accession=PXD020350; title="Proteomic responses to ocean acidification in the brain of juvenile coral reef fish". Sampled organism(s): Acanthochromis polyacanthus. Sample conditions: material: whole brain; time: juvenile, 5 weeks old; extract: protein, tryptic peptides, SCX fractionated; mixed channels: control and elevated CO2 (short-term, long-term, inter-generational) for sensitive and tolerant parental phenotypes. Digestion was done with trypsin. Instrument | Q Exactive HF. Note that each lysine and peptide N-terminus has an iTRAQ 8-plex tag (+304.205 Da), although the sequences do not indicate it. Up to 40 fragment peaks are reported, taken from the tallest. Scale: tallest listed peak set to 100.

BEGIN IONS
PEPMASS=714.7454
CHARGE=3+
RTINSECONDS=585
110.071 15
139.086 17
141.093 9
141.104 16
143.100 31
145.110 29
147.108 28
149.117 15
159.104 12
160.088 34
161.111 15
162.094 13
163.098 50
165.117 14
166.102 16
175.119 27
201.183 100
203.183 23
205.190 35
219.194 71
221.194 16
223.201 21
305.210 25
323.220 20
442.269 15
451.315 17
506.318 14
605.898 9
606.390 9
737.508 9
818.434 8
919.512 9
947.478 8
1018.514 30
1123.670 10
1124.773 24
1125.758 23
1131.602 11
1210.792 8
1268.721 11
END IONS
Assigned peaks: y1 +R (175.119); y7 (818.434); y8 +E (947.478); y9 +A (1018.514); y10 +I (1131.602); b1 +H (442.269); b3++ +KH (506.318); imm. H (110.071); tag ion (305.210)
Proposed peptides: {"HKHIAEVSQEVTR": 0.90}
Formula: C79[13C]14H156N28[15N]2O27
Error: -1.1 ppm
Cleavages seen: 6 of 12
Neutral mass: 2141.214 Da
Residues the ladder does not order: K2-H3, V7-T12